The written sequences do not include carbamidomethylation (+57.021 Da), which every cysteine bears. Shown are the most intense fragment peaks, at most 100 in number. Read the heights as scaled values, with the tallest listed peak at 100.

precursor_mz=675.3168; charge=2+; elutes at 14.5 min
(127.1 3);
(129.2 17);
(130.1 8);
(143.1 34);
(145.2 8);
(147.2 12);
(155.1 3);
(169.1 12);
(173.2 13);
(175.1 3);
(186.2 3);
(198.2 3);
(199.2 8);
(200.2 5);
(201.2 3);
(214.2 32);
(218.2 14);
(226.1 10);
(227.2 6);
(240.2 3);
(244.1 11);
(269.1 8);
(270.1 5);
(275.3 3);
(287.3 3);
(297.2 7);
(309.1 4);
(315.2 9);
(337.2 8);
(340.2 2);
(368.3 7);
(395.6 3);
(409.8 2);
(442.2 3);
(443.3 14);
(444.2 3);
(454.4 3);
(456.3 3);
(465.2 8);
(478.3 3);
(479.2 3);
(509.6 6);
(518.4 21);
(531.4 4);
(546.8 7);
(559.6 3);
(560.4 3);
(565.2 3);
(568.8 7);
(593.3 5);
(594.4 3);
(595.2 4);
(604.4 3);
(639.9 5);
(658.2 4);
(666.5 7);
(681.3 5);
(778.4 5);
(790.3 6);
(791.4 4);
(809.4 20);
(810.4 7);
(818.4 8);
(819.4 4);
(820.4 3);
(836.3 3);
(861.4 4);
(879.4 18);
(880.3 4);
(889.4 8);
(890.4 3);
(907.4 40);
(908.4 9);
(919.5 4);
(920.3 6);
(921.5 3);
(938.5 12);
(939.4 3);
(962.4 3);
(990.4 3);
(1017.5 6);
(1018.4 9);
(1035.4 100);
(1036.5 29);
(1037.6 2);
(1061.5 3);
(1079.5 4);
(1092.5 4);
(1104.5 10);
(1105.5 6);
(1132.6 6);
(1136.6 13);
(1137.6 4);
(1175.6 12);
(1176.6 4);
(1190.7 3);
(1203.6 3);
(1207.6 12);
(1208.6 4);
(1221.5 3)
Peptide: AAATPESQEPQAK + a sodium ion in place of a proton (+21.982 Da) (site open)
Match probability: 90%
Protein: MARCKS-related protein (MARCKSL1, P49006)
Protein positions: 145-157
Protein's organism: Homo sapiens
Measured neutral mass: 1348.619 Da
Peaks accounted for:
m/z 129.2: y1-H2O
m/z 143.1: b2
m/z 147.2: y1
m/z 186.2: a3
m/z 214.2: b3
m/z 218.2: y2
m/z 287.3: a4
m/z 297.2: b4-H2O
m/z 315.2: b4
m/z 443.3: y4
m/z 444.2: y4 13C
m/z 518.4: y9²⁺
m/z 594.4: y5
m/z 809.4: y7
m/z 810.4: y7 13C
m/z 879.4: a9
m/z 889.4: b9-H2O
m/z 907.4: b9
m/z 908.4: b9 13C
m/z 938.5: y8
m/z 939.4: y8 13C
m/z 1017.5: y9-H2O
m/z 1018.4: y9-NH3
m/z 1035.4: y9
m/z 1036.5: y9 13C
m/z 1132.6: b11
m/z 1136.6: y10
m/z 1137.6: y10 13C
m/z 1175.6: a12
m/z 1190.7: y11-NH3
m/z 1203.6: b12
m/z 1207.6: y11
m/z 1208.6: y11 13C

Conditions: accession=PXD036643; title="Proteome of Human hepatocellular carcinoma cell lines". Sample: Homo sapiens. Protease: trypsin. MS2 spectra: HCD, acquired on Q Exactive HF. MS2 resolution: low (0.5 m/z tolerance).